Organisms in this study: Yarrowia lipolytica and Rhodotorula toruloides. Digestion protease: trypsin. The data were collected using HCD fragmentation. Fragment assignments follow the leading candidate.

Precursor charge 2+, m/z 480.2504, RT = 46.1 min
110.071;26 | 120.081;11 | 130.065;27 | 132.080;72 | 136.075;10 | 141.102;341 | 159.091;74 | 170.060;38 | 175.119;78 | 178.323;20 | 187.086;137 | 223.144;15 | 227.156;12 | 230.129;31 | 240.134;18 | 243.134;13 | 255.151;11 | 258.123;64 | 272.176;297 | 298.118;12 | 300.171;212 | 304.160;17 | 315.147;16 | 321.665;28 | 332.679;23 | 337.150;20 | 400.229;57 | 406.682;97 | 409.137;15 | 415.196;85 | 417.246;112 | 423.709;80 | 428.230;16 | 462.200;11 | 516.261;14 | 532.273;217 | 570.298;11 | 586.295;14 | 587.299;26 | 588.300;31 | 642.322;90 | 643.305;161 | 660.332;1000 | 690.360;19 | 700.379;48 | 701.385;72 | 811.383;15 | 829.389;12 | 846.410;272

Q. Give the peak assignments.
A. 175.119 -> y1 +R, 304.160 -> y2 +E, 417.246 -> y3 +L, 532.273 -> y4 +D, 660.332 -> y5 +Q, 846.410 -> y6 +W, 423.709 -> y6^2, 300.171 -> b2 +LW, 428.230 -> b3 +Q, 258.123 -> y4-NH3^2, 642.322 -> y5-H2O, 643.305 -> y5-NH3, 321.665 -> y5-H2O^2, 829.389 -> y6-NH3, 415.196 -> y6-NH3^2, 272.176 -> a2, 243.134 -> internal-LE, 315.147 -> internal-WQ, 159.091 -> imm(W)

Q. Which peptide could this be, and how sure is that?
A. LWQDLER - very high, 99%

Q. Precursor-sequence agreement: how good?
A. The m/z calculates to 480.2509, so the error is -1.0 ppm.